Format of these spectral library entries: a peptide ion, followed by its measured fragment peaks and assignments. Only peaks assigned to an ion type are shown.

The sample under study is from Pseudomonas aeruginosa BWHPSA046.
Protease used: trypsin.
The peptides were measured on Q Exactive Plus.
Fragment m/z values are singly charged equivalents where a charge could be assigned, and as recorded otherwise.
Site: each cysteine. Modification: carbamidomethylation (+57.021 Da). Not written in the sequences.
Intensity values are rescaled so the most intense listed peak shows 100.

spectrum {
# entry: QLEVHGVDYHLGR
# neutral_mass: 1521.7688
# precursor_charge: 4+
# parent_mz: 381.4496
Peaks
110.072	100.0 [H immonium]
136.076	47.4 [Y immonium]
175.119	36.7 [y1]
232.141	24.2 [y2]
241.645	31.6 [y4^2+]
295.158	12.3 [b5-H2O^2+]
345.223	68.6 [y3]
351.846	20.6 [y9^3+]
353.184	14.2 [b3-H2O]
378.164	25.3 [int. VDY]
409.184	14.2 [int. HGVD]
482.283	21.8 [y4]
527.265	28.4 [y9^2+]
645.346	89.2 [y5]
860.426	43.5 [b8-H2O]
916.463	22.0 [y8]
1152.599	17.2 [y10]
1263.624	35.6 [y11-H2O]
}
Probability correct: 0.99

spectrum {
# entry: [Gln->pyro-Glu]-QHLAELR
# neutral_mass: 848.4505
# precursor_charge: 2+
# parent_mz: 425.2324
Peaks
84.045	18.1 [a1]
86.097	87.3 [L/I immonium]
102.056	8.7 [E immonium]
110.072	30.1 [H immonium]
175.119	46.9 [y1]
221.103	41.6 [a2]
249.098	100.0 [b2]
288.203	57.9 [y2]
362.182	18.7 [b3]
417.245	10.8 [y3]
488.284	54.6 [y4]
601.369	61.3 [y5]
}
Probability correct: 0.99

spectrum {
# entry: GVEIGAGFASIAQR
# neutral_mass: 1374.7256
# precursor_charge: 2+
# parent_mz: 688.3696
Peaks
101.072	8.8 [Q immonium]
102.056	6.3 [E immonium]
120.081	6.9 [F immonium]
129.102	28.4 [a2]
157.097	32.7 [b2]
175.119	13.8 [y1]
242.151	7.0 [int. IGA]
286.139	33.0 [b3]
313.188	5.0 [int. IAQ]
374.217	7.1 [y3]
574.327	6.8 [y5]
645.368	23.4 [y6]
792.435	13.8 [y7]
849.460	43.1 [y8]
920.495	25.2 [y9]
977.516	100.0 [y10]
1090.614	15.9 [y11]
1219.651	2.8 [y12]
}
Probability correct: 0.99